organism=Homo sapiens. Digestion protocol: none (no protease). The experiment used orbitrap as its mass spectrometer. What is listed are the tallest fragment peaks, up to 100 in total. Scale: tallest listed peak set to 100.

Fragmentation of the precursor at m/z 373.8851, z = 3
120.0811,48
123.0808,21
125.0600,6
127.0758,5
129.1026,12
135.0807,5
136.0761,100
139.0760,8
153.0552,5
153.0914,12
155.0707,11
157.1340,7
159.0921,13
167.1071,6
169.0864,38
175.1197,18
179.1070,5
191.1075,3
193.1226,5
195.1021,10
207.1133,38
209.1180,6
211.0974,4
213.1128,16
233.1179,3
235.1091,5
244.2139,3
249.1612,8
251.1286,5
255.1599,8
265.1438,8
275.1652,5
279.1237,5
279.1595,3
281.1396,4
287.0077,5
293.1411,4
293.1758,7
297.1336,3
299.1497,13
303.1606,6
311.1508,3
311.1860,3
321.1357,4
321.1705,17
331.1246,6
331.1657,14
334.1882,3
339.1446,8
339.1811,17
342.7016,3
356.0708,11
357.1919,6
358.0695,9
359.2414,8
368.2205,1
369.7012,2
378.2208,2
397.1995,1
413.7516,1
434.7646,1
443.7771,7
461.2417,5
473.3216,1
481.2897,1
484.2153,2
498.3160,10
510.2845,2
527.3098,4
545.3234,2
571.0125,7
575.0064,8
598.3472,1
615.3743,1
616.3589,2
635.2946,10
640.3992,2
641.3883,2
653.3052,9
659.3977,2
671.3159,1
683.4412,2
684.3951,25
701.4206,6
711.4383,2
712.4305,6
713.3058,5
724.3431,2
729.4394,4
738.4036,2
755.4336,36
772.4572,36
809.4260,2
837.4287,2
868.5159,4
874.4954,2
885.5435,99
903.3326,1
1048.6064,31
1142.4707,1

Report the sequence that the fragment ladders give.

The precursor ion at m/z 373.8851 carries charge 3+, so its neutral mass is 1118.633 Da.

Starting from water plus a proton (19.018), the y series reads from the C-terminus:
y1 175.1197: +156.1019 = R
y3 359.2414: +184.1217 = a gap, perhaps A + L/I
y5 701.4206: +342.1792 = a gap, perhaps R + W
y6 772.4572: +71.0366 = A
y7 885.5435: +113.0863 = L/I
y8 1048.6064: +163.0629 = Y
From: last y ion; to: whole peptide (MH+); difference: 71.03 = A

b ladder from the N-terminus, baseline proton = 1.007:
b2 235.1091: +234.1018 = a gap, perhaps A + Y, or F + S, or H + P
b ion 874.4954: +639.3863 = a stretch that the mass alone does not identify
Step from the last b ion to MH+ less water: 227.13 = a gap, perhaps A + R, or L/I + N, or Q + V

Given the precursor mass, the b ion at 874.4954 and the y ion at 359.2414 break bonds that are 113.09 apart: L/I
Given the precursor mass, the b ion at 874.4954 and the y ion at 175.1197 break bonds that are 71.03 apart: A

That gives AYLA(342.1792 Da)LAR; these steps do not settle the rest. Leu and Ile weigh the same, so both are written L.

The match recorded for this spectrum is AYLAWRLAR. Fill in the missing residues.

Gap 342.1792 -> WR (342.180)
The whole peptide comes to 1118.635 Da, against 1118.633 measured.

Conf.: high, 99%
Annotated peaks: imm(Y) 136.0761, imm(W) 159.0921, y1+ 175.1197, a2+ 207.1133, b2+ 235.1091, y5-NH3++ 342.7016, y3+ 359.2414, y6-NH3++ 378.2208, y7-NH3++ 434.7646, y4-NH3+ 498.3160, int(LAWR) 527.3098, y5-NH3+ 684.3951, y5+ 701.4206, y6-NH3+ 755.4336, y6+ 772.4572, y7-NH3+ 868.5159, b7+ 874.4954, y7+ 885.5435, y8+ 1048.6064